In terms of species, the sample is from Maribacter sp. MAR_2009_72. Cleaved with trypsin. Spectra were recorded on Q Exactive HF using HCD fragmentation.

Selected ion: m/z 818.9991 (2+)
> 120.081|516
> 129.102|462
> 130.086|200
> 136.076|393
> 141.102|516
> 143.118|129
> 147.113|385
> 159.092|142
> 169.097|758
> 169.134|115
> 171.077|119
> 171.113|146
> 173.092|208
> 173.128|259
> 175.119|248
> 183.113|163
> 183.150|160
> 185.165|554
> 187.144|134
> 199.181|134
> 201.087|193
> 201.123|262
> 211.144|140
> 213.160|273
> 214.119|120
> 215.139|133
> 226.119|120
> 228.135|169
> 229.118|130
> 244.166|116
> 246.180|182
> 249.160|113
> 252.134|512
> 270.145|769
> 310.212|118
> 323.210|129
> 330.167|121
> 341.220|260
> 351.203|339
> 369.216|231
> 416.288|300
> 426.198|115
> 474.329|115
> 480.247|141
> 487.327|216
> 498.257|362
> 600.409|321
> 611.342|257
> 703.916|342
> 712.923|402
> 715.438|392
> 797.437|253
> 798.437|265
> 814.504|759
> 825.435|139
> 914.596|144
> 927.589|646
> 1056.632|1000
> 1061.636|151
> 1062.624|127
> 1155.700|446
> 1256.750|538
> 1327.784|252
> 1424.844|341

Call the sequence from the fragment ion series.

A neutral mass of 1635.984 Da follows from the precursor at m/z 818.9991 with charge 2+.

y ladder (C-terminus first), start = water + proton (19.018):
y1 147.113: +128.095 = K
y2 246.180: +99.067 = V
y4 416.288: +170.108 = a gap (could be A + V, or G + L/I, in either order)
y5 487.327: +71.039 = A
y6 600.409: +113.082 = L/I
y7 715.438: +115.029 = D
y8 814.504: +99.066 = V
y9 927.589: +113.085 = L/I
y10 1056.632: +129.043 = E
y11 1155.700: +99.068 = V
y12 1256.750: +101.050 = T
y13 1327.784: +71.034 = A
y14 1424.844: +97.060 = P
The last y ion falls 212.15 short of MH+, which corresponds to a gap (could be L/I + V, in either order)

b series | from N-terminus | start H+ (1.007):
b2 213.160: +212.153 = a gap (could be L/I + V, in either order)
b3 310.212: +97.052 = P

Sequence with mass gaps: <212.153>PATVELVDLA<170.108>VK. Read L as L or I.

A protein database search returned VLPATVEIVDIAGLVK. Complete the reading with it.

The gap of 212.153 is VL, calculated 212.152.
The gap of 170.108 is GL, calculated 170.106.
Its calculated mass is 1635.981 Da, and the precursor gives 1635.984.

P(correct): 0.99
Marked peaks: 129.102 y1-H2O | 130.086 y1-NH3 | 141.102 internal-PA-CO | 143.118 internal-GL-CO | 147.113 y1 | 169.097 internal-PA | 171.113 internal-GL | 173.092 internal-AT | 173.128 internal-TV-CO | 183.113 internal-TV-H2O | 183.150 internal-LP-CO | 185.165 a2 | 201.123 internal-TV | 211.144 internal-LP | 213.160 b2 | 229.118 internal-VE | 246.180 y2 | 252.134 internal-PAT-H2O | 270.145 internal-PAT | 310.212 b3 | 330.167 internal-TVE | 341.220 internal-AGLV | 369.216 internal-PATV | 416.288 y4 | 487.327 y5 | 498.257 internal-PATVE | 600.409 y6 | 611.342 internal-PATVEI | 703.916 y14-H2O^2 | 712.923 y14^2 | 715.438 y7 | 814.504 y8 | 927.589 y9 | 1056.632 y10 | 1155.700 y11 | 1256.750 y12 | 1327.784 y13 | 1424.844 y14